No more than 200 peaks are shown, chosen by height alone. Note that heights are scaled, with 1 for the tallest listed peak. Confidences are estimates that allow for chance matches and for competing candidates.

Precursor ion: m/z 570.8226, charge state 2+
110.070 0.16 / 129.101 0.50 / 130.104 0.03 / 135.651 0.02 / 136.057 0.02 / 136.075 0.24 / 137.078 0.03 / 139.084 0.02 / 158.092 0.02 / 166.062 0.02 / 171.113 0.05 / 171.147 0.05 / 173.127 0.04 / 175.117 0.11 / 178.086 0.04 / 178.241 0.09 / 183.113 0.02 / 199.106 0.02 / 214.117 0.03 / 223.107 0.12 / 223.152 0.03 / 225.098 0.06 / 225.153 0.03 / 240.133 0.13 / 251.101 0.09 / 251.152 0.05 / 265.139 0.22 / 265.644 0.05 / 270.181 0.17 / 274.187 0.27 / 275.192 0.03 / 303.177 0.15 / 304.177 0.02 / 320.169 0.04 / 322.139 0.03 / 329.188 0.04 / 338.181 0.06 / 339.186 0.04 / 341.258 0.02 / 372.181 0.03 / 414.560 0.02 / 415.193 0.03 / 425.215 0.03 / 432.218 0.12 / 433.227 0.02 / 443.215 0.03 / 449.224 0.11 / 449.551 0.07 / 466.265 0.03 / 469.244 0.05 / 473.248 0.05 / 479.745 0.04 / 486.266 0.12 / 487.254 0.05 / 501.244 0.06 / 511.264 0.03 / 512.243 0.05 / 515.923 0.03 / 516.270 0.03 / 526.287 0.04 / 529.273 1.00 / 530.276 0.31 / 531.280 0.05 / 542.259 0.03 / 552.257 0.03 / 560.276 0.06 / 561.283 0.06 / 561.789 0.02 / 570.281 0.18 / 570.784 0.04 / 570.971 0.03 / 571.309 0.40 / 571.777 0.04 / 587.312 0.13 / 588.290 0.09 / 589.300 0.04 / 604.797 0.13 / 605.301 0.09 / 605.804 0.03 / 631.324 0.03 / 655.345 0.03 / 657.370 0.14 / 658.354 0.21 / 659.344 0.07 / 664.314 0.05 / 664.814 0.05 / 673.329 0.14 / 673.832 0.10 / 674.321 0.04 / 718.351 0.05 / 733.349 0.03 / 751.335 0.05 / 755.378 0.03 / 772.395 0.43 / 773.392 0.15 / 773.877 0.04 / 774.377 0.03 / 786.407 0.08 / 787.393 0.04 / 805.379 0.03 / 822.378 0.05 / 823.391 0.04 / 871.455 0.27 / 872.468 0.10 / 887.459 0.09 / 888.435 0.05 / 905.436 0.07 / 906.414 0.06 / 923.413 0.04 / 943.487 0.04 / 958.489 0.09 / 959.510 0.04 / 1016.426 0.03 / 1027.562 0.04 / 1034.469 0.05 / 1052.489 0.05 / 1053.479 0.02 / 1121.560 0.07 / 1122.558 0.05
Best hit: LGVVNATPDVR
Confidence: 99%
Elemental formula: C49H85N15O16
Monoisotopic mass: 1139.6299 Da
Precursor mass error: +0.7 ppm
Explained intensity: 21%
Cleavages seen: 9 of 10
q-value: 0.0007
Source protein: Uncharacterized protein (I4F81_004635, A0ACC3BWH4)
Position in protein: 77-87
Measured neutral mass: 1139.631 Da
Explained peaks: [(175.117, "y1"), (274.187, "y2"), (486.266, "y4"), (587.312, "y5"), (658.354, "y6"), (772.395, "y7"), (871.455, "y8"), (1027.562, "y10"), (171.113, "b2"), (270.181, "b3"), (158.092, "y1-NH3"), (372.181, "y3-NH3"), (469.244, "y4-NH3"), (755.378, "y7-NH3"), (466.265, "b5-NH3"), (275.192, "y2 13C"), (773.392, "y7 13C")]
Likely also present: YSLHSYATEKPEGAR [z=3] - b2 251.101, y3 303.177, y4 432.218, b4 501.244, y5 529.273, y6 657.370, b6 751.335, y7 786.407, b7 822.378, y8 887.459, y9 958.489, y10 1121.560

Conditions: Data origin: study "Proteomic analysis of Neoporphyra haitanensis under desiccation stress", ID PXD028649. Taxon: Pyropia haitanensis. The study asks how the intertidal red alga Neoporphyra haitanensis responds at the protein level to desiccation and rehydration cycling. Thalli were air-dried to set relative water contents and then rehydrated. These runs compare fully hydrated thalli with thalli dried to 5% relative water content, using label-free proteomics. Recorded for this sample: material: thalli; treatment: desiccation to 5% relative water content. The digesting enzyme was trypsin. The fragmentation method was HCD, and the measurements were made on Orbitrap Fusion Lumos.